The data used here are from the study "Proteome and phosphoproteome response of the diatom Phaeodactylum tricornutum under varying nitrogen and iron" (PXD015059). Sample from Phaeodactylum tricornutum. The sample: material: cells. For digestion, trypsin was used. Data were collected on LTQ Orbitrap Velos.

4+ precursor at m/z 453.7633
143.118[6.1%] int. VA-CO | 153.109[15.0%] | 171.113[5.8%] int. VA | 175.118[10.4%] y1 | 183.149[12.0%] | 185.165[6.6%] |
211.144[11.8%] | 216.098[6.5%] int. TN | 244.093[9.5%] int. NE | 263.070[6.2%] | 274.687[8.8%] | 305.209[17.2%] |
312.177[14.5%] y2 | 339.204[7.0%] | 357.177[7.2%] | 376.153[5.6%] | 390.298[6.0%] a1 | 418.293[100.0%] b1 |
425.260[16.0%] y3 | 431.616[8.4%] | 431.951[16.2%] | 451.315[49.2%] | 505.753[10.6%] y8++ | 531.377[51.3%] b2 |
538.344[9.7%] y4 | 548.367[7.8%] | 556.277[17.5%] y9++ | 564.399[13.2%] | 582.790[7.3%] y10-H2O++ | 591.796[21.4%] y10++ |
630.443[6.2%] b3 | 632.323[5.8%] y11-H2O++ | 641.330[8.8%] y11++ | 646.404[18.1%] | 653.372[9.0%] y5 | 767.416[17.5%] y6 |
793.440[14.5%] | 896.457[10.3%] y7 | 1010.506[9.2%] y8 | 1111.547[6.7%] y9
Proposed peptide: [iTRAQ8plex]-LIVATNENDILHR
Match confidence: very high
Intensity explained: 62% | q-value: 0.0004 | Organism: Phaeodactylum tricornutum | Neutral mass: 1811.024 Da